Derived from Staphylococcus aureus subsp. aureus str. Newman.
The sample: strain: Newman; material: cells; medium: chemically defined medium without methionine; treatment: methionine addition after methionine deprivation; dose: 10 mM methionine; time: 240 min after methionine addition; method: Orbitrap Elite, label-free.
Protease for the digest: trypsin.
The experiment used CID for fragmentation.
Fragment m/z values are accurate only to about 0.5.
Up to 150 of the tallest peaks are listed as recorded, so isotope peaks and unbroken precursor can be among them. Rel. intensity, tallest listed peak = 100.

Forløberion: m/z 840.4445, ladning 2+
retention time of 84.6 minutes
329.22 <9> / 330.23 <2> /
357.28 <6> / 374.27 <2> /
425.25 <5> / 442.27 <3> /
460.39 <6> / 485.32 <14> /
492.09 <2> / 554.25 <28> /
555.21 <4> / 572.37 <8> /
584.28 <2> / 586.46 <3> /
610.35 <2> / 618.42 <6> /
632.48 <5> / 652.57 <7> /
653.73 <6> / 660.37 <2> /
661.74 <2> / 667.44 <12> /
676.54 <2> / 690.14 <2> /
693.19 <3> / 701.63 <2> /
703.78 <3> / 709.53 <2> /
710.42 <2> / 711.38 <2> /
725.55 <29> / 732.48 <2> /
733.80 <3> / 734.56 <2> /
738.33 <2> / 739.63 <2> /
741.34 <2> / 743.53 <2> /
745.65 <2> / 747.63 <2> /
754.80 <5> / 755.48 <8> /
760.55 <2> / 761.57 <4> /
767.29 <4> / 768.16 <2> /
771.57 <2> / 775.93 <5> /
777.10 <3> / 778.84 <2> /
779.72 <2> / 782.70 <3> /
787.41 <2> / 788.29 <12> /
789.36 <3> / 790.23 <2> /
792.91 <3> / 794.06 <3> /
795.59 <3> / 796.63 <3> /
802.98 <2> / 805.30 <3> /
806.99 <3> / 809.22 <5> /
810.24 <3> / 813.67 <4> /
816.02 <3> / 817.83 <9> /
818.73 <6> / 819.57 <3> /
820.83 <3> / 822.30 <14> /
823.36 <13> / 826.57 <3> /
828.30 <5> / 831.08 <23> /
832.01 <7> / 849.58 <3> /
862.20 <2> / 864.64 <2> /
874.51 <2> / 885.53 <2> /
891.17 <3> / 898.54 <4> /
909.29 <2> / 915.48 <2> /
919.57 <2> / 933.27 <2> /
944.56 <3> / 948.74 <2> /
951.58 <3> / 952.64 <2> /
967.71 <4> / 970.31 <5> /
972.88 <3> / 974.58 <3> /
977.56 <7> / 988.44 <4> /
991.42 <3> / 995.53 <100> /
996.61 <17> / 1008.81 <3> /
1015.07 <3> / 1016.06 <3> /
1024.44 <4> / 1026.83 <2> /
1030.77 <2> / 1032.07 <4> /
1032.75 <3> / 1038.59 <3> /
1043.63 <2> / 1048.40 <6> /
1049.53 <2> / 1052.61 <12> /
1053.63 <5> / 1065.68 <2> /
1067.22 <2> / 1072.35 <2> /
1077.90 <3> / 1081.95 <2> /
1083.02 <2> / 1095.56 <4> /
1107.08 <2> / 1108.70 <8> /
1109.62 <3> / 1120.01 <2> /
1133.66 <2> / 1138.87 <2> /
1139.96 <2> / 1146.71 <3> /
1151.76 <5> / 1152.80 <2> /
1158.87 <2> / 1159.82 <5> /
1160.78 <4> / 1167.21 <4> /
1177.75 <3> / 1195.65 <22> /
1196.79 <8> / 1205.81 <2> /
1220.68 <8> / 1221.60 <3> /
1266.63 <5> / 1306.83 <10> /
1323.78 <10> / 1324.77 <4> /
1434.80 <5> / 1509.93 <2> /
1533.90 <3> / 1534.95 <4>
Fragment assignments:
  329.22 a(2)
  357.28 b(2)
  460.39 y(4)
  485.32 b(3)
  554.25 b(4)-H2O
  555.21 b(4)-H2O isotope
  572.37 b(4)
  632.48 y(6)
  667.44 b(5)-H2O
  755.48 y(13) 2+
  761.57 y(7)
  898.54 y(8)
  919.57 b(7)
  977.56 y(9)-H2O
  995.53 y(9)
  996.61 y(9) isotope
  1108.70 y(10)
  1109.62 y(10) isotope
  1177.75 y(11)-H2O
  1195.65 y(11)
  1196.79 y(11) isotope
  1220.68 b(10)
  1221.60 b(10) isotope
  1306.83 y(12)-NH3
  1323.78 y(12)
  1324.77 y(12) isotope
  1434.80 b(12)
  1509.93 y(13)
  1533.90 b(13)
Shortlist: {"[Carbamidomethyl]-IWQSLPHEGDTIVK": 0.85}
Molecular formula: C76H118N20O23 | Error: +3.9 ppm | Share of listed intensity explained: 42% | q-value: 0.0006 | Taxon: Staphylococcus aureus | Observed mass: 1678.874 Da